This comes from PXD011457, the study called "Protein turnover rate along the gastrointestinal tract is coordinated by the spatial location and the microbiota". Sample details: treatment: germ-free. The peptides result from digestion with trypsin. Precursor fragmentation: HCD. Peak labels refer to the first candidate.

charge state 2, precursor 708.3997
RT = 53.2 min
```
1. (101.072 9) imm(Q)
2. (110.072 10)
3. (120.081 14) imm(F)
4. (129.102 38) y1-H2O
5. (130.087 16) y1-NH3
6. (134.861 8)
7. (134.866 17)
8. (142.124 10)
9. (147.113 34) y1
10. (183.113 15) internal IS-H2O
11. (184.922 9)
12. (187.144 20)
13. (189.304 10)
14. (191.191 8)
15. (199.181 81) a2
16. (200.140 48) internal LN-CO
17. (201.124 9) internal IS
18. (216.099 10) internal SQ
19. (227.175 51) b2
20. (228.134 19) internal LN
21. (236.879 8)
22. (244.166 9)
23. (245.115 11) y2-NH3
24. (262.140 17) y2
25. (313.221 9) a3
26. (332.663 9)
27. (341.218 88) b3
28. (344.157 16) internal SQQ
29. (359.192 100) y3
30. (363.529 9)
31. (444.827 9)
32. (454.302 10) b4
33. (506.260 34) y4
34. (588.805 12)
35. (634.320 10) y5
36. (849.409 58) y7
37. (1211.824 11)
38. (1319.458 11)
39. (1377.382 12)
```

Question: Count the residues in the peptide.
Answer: Peptide length = 12 residues.

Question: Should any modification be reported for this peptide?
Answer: Nope.

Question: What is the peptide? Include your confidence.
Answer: ILNLISQQFPDK (prob. 0.99)